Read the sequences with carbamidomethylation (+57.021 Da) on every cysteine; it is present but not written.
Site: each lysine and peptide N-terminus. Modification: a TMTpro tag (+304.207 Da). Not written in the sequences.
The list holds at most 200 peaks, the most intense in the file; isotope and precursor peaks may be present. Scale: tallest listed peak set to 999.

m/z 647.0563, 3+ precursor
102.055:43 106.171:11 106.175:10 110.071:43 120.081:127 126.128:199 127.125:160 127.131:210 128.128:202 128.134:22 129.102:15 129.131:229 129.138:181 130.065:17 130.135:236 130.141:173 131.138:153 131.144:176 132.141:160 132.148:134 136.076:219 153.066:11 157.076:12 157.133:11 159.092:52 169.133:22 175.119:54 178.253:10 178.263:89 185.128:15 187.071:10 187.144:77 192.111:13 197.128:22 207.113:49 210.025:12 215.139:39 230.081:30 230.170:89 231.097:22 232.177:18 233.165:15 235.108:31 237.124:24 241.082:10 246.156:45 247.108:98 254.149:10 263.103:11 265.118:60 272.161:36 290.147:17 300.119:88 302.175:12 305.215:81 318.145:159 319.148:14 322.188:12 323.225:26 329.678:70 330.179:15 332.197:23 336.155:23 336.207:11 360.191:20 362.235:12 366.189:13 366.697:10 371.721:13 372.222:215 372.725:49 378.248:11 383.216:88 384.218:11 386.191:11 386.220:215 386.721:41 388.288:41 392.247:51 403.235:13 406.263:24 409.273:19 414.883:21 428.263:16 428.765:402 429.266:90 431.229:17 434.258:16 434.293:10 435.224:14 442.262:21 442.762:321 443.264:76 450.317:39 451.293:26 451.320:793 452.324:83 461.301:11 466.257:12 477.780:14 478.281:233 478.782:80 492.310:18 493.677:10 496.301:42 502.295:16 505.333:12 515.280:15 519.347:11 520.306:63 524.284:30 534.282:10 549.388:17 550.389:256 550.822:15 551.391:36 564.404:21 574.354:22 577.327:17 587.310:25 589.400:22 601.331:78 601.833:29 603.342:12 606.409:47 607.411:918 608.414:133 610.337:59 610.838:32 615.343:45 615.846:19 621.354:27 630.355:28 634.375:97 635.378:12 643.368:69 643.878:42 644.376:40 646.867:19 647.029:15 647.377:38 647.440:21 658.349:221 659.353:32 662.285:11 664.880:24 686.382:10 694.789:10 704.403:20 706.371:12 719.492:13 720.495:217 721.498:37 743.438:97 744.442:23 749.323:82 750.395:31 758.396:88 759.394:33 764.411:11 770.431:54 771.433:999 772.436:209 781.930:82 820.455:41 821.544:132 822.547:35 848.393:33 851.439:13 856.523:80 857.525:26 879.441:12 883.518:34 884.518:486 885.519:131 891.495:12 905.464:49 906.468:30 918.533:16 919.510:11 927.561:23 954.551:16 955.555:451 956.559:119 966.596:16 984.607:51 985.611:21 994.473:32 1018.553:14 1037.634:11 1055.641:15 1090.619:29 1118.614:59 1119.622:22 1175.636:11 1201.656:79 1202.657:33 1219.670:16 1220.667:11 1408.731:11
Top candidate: EH(+15.99)ALLAYTLGVK (probable)
Modified residues: oxidation on H2 | Formula: C77[13C]14H149N17[15N]4O24 | Intensity explained: 74% | Residues the ladder does not order: none
Interpreted peaks:
451.320,y1
550.389,y2
607.411,y3
720.495,y4
821.544,y5
984.607,y6
1055.641,y7
434.258,b1
587.310,b2
658.349,b3
329.678,b3^2
771.433,b4
386.220,b4^2
884.518,b5
442.762,b5^2
955.555,b6
478.281,b6^2
1118.614,b7
1219.670,b8
610.337,b8^2
434.293,y1-17
589.400,y3-18
966.596,y6-18
1037.634,y7-18
1201.656,b8-18
601.331,b8-18^2
686.382,b10-18^2
406.263,a1
630.355,a3
743.438,a4
856.523,a5
927.561,a6
1090.619,a7
157.133,int(AL-28)
185.128,int(AL)
187.144,int(TL-28)
197.128,int(TL-18)
207.113,int(AY-28)
215.139,int(TL)
235.108,int(AY)
237.124,int(YT-28)
247.108,int(YT-18)
254.149,int(TLG-18)
265.118,int(YT)
272.161,int(TLG)
318.145,int(AYT-18)
336.155,int(AYT)
435.224,int(YTLG)
102.055,immonium E
110.071,immonium H
136.076,immonium Y
305.215,cleaved tag
126.128,reporter ion
127.125,reporter ion
127.131,reporter ion
128.128,reporter ion
128.134,reporter ion
129.131,reporter ion
129.138,reporter ion
130.135,reporter ion
130.141,reporter ion
131.138,reporter ion
131.144,reporter ion
132.141,reporter ion
132.148,reporter ion
319.148,int(AYT-18) 13C
330.179,b3^2 13C
386.721,b4^2 13C
443.264,b5^2 13C
452.324,y1 13C
478.782,b6^2 13C
551.391,y2 13C
601.833,b8-18^2 13C
608.414,y3 13C
610.838,b8^2 13C
659.353,b3 13C
721.498,y4 13C
744.442,a4 13C
772.436,b4 13C
822.547,y5 13C
857.525,a5 13C
885.519,b5 13C
956.559,b6 13C
985.611,y6 13C
1119.622,b7 13C
1202.657,b8-18 13C
1220.667,b8 13C

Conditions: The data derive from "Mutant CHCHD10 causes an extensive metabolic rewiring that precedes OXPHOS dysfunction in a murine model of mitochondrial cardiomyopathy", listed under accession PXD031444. The sample was taken from Mus musculus. The sample: material: heart. The proteins underwent trypsin digestion. These are HCD spectra acquired on Orbitrap Fusion Lumos.